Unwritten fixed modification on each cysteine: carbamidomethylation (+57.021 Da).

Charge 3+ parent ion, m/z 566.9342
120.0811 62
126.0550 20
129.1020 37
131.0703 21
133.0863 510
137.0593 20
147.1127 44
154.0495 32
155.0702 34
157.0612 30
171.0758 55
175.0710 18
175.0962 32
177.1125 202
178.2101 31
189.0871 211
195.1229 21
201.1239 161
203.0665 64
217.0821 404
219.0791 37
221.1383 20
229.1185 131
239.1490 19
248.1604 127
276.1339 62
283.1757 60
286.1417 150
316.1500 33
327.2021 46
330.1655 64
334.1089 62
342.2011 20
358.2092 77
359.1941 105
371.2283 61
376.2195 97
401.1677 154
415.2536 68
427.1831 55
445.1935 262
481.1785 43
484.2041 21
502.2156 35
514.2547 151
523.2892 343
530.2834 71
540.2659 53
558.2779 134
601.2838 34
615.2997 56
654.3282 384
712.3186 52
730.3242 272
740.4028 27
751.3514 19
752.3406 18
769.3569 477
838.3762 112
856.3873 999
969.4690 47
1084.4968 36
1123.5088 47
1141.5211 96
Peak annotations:
imm. F	120.0811
y1-H2O	129.1020
y1	147.1127
SD-CO internal	175.0710
a2	189.0871
IS internal	201.1239
SD internal	203.0665
b2	217.0821
ID internal	229.1185
y2	248.1604
FQ internal	276.1339
DLG internal	286.1417
DIS internal	316.1500
b3	330.1655
SDM internal	334.1089
IDL internal	342.2011
y3-H2O	358.2092
y3-NH3	359.1941
y3	376.2195
DLGD internal	401.1677
b4-H2O	427.1831
b4	445.1935
SDMF internal	481.1785
y4	523.2892
a5	530.2834
b5-H2O	540.2659
b5	558.2779
b6	615.2997
y5	654.3282
b7-H2O	712.3186
b7	730.3242
y6-H2O	751.3514
y6	769.3569
y7-H2O	838.3762
y7	856.3873
y8	969.4690
y9	1084.4968
y10-H2O	1123.5088
y10	1141.5211
Sequence: SEIDLGDISDMFQTK (near certain, 99%)
Mods: none | Chemical formula: C72H115N17O28S | Mass error: -0.6 ppm | Backbone bonds with an ion: 13 of 14 | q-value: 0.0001 | Organism: Trichoplusia ni

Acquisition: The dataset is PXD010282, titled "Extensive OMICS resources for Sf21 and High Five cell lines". Species in the dataset: Spodoptera frugiperda and Trichoplusia ni. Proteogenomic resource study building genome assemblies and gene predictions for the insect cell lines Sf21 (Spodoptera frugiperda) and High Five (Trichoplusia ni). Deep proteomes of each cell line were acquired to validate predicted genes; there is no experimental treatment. Experimental condition: strain: High Five; material: cells; extract: tryptic peptides, high pH reversed-phase prefractionated; method: MaxQuant Andromeda peak list, HCD FTMS. Protein digestion was performed with trypsin. Peaks come from MaxQuant's processed lists, in which most multiply charged fragments are given as 1+.